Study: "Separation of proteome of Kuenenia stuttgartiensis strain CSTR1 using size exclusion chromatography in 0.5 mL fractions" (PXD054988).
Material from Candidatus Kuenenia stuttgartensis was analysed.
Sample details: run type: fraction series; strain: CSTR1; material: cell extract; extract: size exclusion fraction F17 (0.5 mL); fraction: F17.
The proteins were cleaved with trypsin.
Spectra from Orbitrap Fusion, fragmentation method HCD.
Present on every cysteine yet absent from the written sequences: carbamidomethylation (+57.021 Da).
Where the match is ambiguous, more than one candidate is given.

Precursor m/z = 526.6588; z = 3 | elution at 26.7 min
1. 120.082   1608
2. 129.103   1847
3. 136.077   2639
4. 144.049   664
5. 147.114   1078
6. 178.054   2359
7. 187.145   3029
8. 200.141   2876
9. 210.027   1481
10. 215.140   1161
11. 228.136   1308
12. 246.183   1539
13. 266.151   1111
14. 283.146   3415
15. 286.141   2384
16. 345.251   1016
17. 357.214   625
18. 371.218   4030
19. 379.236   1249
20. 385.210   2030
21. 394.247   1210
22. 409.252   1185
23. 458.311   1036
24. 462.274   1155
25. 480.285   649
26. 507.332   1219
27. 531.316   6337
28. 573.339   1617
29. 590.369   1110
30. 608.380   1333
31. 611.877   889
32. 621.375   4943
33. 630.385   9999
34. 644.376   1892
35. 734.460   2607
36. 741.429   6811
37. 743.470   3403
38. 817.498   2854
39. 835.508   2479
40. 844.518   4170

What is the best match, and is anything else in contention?
* NIKPPAITIVGEVVK [99%]

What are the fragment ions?
  630.385 y6
  531.316 y5
  621.375 b6
  844.518 y8
  743.470 y7
  187.145 internal IT-CO
  200.141 a2
  817.498 b8-H2O
  734.460 b7
  835.508 b8
  286.141 internal VGE
  385.210 internal VGEV
  129.103 y1-H2O
  246.183 y2
  228.136 b2
  379.236 internal PPAI
  394.247 internal KPPA
  409.252 b8-H2O^2
  215.140 internal IT
  266.151 internal PPA
  147.114 y1
  345.251 y3
  611.877 y12^2
  480.285 internal PPAIT

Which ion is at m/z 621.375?
Ion b6 is the peak at m/z 621.375: the first 6 residues (NIKPPA), charge 1+.

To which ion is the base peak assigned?
The signal at m/z 630.385 is annotated y6: the last 6 residues (VGEVVK), charge 1+.